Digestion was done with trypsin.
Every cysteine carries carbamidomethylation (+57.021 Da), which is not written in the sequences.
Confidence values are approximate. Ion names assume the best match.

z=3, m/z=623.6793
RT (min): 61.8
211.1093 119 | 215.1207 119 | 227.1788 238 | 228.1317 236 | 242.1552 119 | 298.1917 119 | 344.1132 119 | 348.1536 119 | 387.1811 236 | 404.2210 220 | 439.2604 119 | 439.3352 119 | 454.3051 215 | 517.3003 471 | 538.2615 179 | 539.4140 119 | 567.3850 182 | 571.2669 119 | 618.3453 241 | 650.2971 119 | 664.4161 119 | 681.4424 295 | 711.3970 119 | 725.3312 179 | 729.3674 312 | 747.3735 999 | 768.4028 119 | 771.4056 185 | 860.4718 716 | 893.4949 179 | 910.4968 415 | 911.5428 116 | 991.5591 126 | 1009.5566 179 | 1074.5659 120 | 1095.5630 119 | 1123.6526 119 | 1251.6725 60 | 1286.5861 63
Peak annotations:
404.2210  y3
517.3003  y4
618.3453  y5
747.3735  y6
860.4718  y7
1074.5659  y9
228.1317  b2
454.3051  b4
567.3850  b5
681.4424  b6
910.4968  b9
1009.5566  b10
1251.6725  b12
387.1811  y3-NH3
729.3674  y6-H2O
211.1093  b2-NH3
664.4161  b6-NH3
991.5591  b10-H2O
Best hit: VQLLLNGGDVLETLQEK (confidence 99%)
Share of listed intensity explained: 65%
Bond coverage: 11 of 16
Neutral mass: 1868.016 Da
Order not shown by the fragments: V1-Q2, Q15-K17